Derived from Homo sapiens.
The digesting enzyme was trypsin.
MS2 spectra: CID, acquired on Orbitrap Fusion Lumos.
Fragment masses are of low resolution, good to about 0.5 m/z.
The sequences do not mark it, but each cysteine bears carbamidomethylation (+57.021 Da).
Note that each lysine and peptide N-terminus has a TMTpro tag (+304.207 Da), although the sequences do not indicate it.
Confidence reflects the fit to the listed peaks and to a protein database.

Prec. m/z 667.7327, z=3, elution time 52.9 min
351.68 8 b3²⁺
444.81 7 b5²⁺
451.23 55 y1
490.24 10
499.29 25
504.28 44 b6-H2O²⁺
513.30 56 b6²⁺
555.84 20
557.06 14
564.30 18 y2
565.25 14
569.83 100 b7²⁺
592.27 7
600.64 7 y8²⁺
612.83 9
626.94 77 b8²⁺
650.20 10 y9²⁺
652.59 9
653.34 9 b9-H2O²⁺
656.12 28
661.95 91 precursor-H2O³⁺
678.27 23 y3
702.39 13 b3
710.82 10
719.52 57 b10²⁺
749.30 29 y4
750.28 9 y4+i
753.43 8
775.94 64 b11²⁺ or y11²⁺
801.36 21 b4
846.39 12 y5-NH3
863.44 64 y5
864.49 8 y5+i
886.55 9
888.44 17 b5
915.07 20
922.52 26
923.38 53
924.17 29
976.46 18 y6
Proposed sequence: FIHVSHLNANIK (0.99)
Modifications: only the fixed ones
Mass error: -2.7 ppm
Share of listed intensity explained: 74%
Backbone bonds with an ion: 9 of 11
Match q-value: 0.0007
Organism: Homo sapiens
Observed mass: 2000.176 Da